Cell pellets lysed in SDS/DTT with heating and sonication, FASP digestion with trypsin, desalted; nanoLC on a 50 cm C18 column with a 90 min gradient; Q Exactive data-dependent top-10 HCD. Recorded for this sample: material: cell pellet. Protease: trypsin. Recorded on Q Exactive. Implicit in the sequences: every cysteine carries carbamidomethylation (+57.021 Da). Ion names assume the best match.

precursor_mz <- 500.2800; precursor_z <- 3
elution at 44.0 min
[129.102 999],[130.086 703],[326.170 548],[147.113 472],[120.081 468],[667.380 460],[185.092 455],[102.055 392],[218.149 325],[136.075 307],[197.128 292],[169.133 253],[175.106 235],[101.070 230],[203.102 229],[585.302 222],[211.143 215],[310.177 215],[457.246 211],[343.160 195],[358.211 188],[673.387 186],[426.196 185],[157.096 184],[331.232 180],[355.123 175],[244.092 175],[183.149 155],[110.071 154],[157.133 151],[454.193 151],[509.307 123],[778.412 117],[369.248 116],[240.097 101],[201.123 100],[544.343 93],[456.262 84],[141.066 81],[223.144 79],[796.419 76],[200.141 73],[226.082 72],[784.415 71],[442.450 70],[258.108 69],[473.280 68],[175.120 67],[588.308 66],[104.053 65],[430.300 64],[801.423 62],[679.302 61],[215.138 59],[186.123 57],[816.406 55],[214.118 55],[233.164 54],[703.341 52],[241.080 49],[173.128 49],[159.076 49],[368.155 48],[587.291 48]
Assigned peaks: 147.113 y1, 218.149 y2, 331.232 y3, 430.300 y4, 544.343 y5, 673.387 y6, 456.262 b4, 585.302 b5, 129.102 y1-18, 130.086 y1-17, 200.141 y2-18, 201.123 y2-17, 784.415 y7-17, 326.170 int PVE, 343.160 int ENV, 101.070 immonium Q, 102.055 immonium E, 104.053 immonium M
Candidates, best first:
- KMPVELQENVIAK, probability 0.99
Chemical formula: C66H115N17O20S
Calculated mass: 1497.8225 Da
Intensity explained: 43%
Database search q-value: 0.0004
Neutral mass: 1497.818 Da